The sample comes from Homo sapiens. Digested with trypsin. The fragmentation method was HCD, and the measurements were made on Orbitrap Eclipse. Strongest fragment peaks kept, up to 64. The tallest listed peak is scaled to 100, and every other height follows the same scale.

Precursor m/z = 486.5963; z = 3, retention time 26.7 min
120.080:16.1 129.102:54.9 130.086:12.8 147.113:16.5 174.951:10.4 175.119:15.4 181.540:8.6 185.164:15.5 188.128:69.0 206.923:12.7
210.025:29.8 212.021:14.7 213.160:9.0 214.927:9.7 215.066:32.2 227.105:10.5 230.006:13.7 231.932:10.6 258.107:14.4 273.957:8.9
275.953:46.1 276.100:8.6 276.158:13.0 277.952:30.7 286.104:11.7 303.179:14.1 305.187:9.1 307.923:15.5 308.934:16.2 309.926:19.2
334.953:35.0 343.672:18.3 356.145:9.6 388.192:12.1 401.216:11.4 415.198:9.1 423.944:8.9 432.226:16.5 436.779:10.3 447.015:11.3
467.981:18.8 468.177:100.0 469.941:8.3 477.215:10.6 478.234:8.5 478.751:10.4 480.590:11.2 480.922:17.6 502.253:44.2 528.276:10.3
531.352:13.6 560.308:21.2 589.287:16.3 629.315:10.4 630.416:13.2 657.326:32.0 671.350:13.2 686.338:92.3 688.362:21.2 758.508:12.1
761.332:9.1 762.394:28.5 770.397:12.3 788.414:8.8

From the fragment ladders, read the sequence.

The neutral mass is 1456.767 Da for the 3+ precursor at m/z 486.5963.

The y ions, taken from the C-terminus, build up from water plus a proton (19.018):
y1 175.119: +156.101 = R
y2 303.179: +128.060 = Q
y3 432.226: +129.047 = E
y4 560.308: +128.082 = K
y5 688.362: +128.054 = Q
Delta mass, final y ion to intact peptide (MH+): 769.41 = an unresolved gap

b ions in order from the N-terminus, measured from a proton (1.007):
b ion 415.198: +414.191 = an unresolved gap
b ion 528.276: +113.078 = L/I
b ion 657.326: +129.050 = E
b ion 770.397: +113.071 = L/I

Partial sequence: [gap 414.191]LELQKEQR. L = Leu or Ile.

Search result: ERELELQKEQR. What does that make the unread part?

414.191 Da is ERE, whose residues add up to 414.186.
The whole peptide comes to 1456.763 Da, against 1456.767 measured.

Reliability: near certain, 99%
Peaks accounted for: b5+ 657.33, y5+ 688.36, y4+ 560.31, precursor-NH3+++ 480.92, y3+ 432.23, y1+ 175.12, y2+ 303.18, y5-NH3+ 671.35, b6+ 770.40, precursor-H2O+++ 480.59, b4+ 528.28, b3+ 415.20